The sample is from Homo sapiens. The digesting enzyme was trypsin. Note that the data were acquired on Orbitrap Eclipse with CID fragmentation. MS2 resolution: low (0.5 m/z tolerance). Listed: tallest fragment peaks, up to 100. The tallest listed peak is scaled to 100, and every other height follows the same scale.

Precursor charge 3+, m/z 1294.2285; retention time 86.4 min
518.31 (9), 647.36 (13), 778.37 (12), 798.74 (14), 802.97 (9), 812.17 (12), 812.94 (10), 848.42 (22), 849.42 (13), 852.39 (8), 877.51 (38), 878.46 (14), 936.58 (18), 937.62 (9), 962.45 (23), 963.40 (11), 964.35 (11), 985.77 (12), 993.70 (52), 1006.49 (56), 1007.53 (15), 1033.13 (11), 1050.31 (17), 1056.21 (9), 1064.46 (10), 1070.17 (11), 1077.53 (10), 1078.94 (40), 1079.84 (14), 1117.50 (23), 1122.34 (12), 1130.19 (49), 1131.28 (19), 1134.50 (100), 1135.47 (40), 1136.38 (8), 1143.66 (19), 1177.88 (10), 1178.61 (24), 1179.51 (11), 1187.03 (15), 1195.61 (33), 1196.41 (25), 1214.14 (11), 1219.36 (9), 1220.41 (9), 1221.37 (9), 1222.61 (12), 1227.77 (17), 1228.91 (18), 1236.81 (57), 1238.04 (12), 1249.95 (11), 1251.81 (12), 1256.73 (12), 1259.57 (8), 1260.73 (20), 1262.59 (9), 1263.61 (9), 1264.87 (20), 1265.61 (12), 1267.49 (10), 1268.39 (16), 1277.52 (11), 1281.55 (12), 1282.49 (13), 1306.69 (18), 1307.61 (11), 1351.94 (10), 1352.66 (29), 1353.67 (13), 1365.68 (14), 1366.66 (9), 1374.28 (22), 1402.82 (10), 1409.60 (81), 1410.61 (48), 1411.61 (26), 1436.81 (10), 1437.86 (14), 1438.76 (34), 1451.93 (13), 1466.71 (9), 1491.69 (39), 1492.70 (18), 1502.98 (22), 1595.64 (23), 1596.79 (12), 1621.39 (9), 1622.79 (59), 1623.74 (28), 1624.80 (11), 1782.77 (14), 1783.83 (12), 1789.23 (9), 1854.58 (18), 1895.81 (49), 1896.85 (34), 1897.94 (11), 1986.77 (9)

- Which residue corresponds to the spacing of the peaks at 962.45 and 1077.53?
  The step is 115.08; aspartate (D) has residue mass 115.03 and matches it.

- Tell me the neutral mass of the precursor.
  3879.664 Da, where the mass equals 3 times (m/z − 1.00728).

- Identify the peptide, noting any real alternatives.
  {"(+304.21)-NVEMVEGDQGQMC(+57.02)INM(+15.99)EWGAFGDNGC(+57.02)LDDIR": 0.98}

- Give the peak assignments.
  1134.50 is y(10) | 1409.60 is y(13) | 1622.79 is b(12) | 1236.81 is b(18)++ | 1006.49 is b(6) | 993.70 is y(17)++ | 1130.19 is y(19)++ | 1895.81 is b(14) | 1410.61 is y(13) isotope | 1078.94 is b(16)++ | 1135.47 is y(10) isotope | 1491.69 is b(11) | 877.51 is b(5) | 1896.85 is b(14) isotope | 1195.61 is y(20)++ | 1352.66 is y(12) | 1623.74 is b(12) isotope | 1178.61 is b(8) | 962.45 is y(8) | 1117.50 is y(10)-NH3 | 1595.64 is y(14) | 848.42 is y(7) | 1374.28 is b(21)++ | 1143.66 is b(17)++ | 1492.70 is b(11) isotope | 936.58 is y(16)++ | 1306.69 is b(9) | 1050.31 is y(18)++ | 1007.53 is b(6) isotope | 878.46 is b(5) isotope | 1782.77 is b(13) | 1353.67 is y(12) isotope | 647.36 is b(3) | 849.42 is y(7) isotope | 1281.55 is y(11) | 1596.79 is y(14) isotope | 778.37 is b(4) | 1783.83 is b(13) isotope | 963.40 is y(8) isotope | 1179.51 is b(8) isotope | 1070.17 is b(16)-H2O++ | 1307.61 is b(9) isotope | 1402.82 is b(22)++ | 1077.53 is y(9) | 518.31 is y(4) or b(2) | 1259.57 is y(21)++

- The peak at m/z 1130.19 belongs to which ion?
  The peak at m/z 1130.19 is y(19)++: the last 19 residues (CINMEWGAFGDNGCLDDIR), charge 2+.

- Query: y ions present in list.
  y7, y8, y9, y10, y11, y12, y13, y14, y16, y17, y18, y19, y20 and y21.